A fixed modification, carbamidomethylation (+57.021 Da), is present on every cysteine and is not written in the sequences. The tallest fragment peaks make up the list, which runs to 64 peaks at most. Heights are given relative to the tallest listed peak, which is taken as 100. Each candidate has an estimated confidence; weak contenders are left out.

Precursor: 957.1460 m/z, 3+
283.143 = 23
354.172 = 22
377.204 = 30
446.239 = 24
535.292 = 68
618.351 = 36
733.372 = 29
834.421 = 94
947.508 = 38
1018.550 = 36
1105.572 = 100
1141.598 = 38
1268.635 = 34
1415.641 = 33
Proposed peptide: KAYTAPGQAGPVALEM(+15.99)YSALTDIQTEK (confidence 0.90)
Monoisotopic mass: 2868.4215 Da
From protein: Branched-chain-amino-acid aminotransferase (CHLRE_05g245900v5, A0A2K3DS60)
Measured neutral mass: 2868.416 Da
Ions assigned: {"int. PGQ": 283.143, "y3": 377.204, "b4-H2O": 446.239, "b5": 535.292, "y5": 618.351, "y6": 733.372, "y7": 834.421, "y8": 947.508, "y9": 1018.550, "y10": 1105.572, "b12": 1141.598, "y11": 1268.635}

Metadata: Source organism: Chlamydomonas reinhardtii. Conditions of this sample: material: soluble secretome of mating gametes; extract: SDS-PAGE gel slice, tryptic digest. enzyme=trypsin. Spectra from Orbitrap Fusion.